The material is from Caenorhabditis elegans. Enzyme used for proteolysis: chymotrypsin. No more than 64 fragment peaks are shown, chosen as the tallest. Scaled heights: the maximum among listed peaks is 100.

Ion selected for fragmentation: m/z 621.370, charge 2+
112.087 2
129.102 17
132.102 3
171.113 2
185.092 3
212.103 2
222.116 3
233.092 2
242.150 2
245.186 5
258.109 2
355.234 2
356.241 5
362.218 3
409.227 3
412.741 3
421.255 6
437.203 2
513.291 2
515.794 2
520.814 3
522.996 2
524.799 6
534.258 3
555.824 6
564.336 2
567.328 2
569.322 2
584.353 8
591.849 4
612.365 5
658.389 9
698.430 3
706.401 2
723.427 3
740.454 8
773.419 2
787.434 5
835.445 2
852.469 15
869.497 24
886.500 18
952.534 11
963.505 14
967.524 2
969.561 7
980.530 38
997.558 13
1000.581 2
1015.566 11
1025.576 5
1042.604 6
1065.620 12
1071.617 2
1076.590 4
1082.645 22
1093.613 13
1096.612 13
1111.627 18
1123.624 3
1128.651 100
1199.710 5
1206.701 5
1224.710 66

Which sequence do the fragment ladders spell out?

Precursor m/z = 621.370, charge = 2+, neutral mass = 1240.725 Da.

y ladder (C-terminus first), start = water + proton (19.018):
y1 132.102: +113.084 = L/I
y2 245.186: +113.084 = L/I
y ion 658.389: +413.203 = a gap of unknown composition
y ion 787.434: +129.045 = E
y ion 886.500: +99.066 = V
y ion 1042.604: +156.104 = R
Step from the final y ion to the whole peptide (MH+): 199.13 = a gap, perhaps A + K

b ladder (N-terminus first), start = proton (1.007):
b ion 356.241: +355.234 = a gap of unknown composition
b ion 584.353: +228.112 = a gap, perhaps D + L/I, or E + V, or M + P
b ion 740.454: +156.101 = R
b ion 869.497: +129.043 = E
b ion 997.558: +128.061 = Q
Remaining mass between the last b ion and MH+ - H2O: 226.16 = maybe L/I + L/I

What the steps support is (199.13 Da)RVEREQLL; they leave the rest open. Mass does not tell L from I, so L stands for either.

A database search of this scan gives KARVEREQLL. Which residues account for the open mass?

199.13 Da is KA, whose residues add up to 199.132.
Total: 1240.725 Da calculated, 1240.725 Da from the precursor.

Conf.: confident, 99%
What each peak is:
980.530: b8-17
869.497: b7
886.500: y7
852.469: b7-17
997.558: b8
1096.612: y9-17
1093.613: b9-17
658.389: y5
740.454: b6
584.353: b5
969.561: a8
555.824: b9^2
1042.604: y8
787.434: y6
1025.576: y8-17
612.365: prec-18^2
356.241: b3
245.186: y2
723.427: b6-17
132.102: y1
362.218: b6-17^2
355.234: y3-18
513.291: y8-17^2
112.087: imm R-17
567.328: b5-17